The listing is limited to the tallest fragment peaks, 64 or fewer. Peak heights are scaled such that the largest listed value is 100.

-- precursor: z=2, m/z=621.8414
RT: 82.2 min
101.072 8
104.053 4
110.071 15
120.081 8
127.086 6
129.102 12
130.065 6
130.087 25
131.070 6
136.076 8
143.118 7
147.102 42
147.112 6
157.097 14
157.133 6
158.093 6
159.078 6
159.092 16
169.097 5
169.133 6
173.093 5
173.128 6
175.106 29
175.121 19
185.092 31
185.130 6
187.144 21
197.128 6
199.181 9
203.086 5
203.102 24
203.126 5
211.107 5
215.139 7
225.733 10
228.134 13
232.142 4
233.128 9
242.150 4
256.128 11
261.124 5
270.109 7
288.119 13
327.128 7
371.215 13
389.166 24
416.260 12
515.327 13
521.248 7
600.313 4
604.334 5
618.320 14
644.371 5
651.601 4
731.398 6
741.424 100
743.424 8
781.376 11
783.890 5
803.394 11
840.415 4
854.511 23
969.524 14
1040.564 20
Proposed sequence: TTADLPEVQLR
Match confidence: 99%
Molecular formula: C53H91N15O19
Error: +5.4 ppm
Intensity explained: 51%
Cleavages seen: 8 of 10
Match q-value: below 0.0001
Taxon: Chlamydomonas reinhardtii
Measured neutral mass: 1241.668 Da
Residues the ladder does not order: Q9-L10
Explained peaks:
mz,ion
175.121,y1
416.260,y3
515.327,y4
644.371,y5
741.424,y6
371.215,y6++
854.511,y7
969.524,y8
1040.564,y9
203.102,b2
389.166,b4
158.093,y1-NH3
185.092,b2-H2O
256.128,b3-H2O
175.106,a2
173.093,internal TA
228.134,internal VQ
242.150,internal QL
270.109,internal TAD-H2O
288.119,internal TAD
101.072,Q immonium

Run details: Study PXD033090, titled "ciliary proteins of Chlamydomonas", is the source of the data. In terms of species, the sample is from Chlamydomonas reinhardtii. Sample conditions: strain: 21gr (CC-1690, mt+); genotype: wild type; material: cilia. Protease used: trypsin. Data were collected with HCD fragmentation on Q Exactive HF.